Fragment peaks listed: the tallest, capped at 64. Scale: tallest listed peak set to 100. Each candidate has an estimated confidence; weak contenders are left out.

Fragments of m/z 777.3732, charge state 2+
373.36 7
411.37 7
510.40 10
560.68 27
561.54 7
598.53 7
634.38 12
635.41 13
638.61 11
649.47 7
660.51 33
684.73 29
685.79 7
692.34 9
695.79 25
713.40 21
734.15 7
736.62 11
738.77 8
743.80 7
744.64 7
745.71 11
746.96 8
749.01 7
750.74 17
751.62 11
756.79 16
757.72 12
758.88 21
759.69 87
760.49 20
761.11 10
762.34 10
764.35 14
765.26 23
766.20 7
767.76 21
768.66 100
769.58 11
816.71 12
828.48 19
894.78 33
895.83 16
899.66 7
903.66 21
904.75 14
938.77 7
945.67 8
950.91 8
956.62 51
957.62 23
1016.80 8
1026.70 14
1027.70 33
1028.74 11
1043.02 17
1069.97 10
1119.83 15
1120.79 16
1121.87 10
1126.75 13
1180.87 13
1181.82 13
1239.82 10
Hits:
#1 QWIVAGADDM[Oxidation]YIR [confident, 99%]
Formula: C69H104N18O21S
Mass error: -1.7 ppm
Cleavages seen: 6 of 12
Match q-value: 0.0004
Neutral mass: 1552.732 Da
Order taken from the database: Q1-W2, A5-G6, D9-R13
Labelled peaks:
411.37  b3-NH3
510.40  b4-NH3
713.40  y5
768.66  precursor-H2O^2
828.48  y6
899.66  y7
956.62  y8 or b9
1027.70  y9
1028.74  y9 13C
1126.75  y10
1239.82  y11

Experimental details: The origin of the sample is Selaginella moellendorffii. The sample: run type: fraction series; material: green tissue; extract: native protein extract, size exclusion chromatography; fraction: SEC fraction 12. The protease used was trypsin. Data were collected on Orbitrap Fusion Lumos. Low-resolution MS/MS; allow 0.5 m/z on fragment masses.